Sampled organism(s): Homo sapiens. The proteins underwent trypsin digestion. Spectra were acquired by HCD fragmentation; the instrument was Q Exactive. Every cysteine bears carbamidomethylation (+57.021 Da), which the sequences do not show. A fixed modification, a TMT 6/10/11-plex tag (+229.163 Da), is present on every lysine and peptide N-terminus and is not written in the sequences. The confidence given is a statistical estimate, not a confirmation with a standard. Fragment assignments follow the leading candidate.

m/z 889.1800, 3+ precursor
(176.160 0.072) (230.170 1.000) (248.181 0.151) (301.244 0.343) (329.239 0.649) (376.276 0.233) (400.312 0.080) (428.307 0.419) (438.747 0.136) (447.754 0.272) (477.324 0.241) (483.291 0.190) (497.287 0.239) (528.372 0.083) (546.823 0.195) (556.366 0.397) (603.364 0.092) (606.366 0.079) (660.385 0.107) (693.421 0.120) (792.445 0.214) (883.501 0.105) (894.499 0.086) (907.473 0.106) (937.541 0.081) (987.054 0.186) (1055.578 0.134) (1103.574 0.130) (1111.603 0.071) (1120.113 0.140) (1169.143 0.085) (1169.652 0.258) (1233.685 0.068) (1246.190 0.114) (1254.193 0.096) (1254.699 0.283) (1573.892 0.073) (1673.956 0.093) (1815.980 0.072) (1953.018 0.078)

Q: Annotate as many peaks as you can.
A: intact tag at 230.17, a1 at 301.24, b1 at 329.24, y1 at 376.28, a2 at 400.31, b2 at 428.31, b6-H2O^2 at 438.75, b6^2 at 447.75, y2 at 477.32, b7^2 at 497.29, a3 at 528.37, b8^2 at 546.82, b3 at 556.37, b9^2 at 603.36, y3 at 606.37, b10^2 at 660.39, b4 at 693.42, y4 at 792.45, prec-NH3^3 at 883.50, b6 at 894.50, y5 at 907.47, b15^2 at 937.54, y15^2 at 987.05, y16^2 at 1055.58, y7-NH3 at 1103.57, y18^2 at 1169.14, y8 at 1233.69, y11 at 1573.89

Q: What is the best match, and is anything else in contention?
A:
#1 VVQHSNVVINLIGRDWETK (prob. 99%)

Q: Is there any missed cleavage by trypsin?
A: 1 missed: after R14.

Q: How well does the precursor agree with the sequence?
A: The calculated m/z equals 889.1778; accordingly, the error equals +2.4 ppm.

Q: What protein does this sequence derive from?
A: NADH dehydrogenase [ubiquinone] 1 alpha subcomplex subunit 9, mitochondrial (NDUFA9, Q16795), residues 119 to 137.

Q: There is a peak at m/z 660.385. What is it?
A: The signal at m/z 660.385 is annotated b10^2: the first 10 residues (VVQHSNVVIN), charge 2+.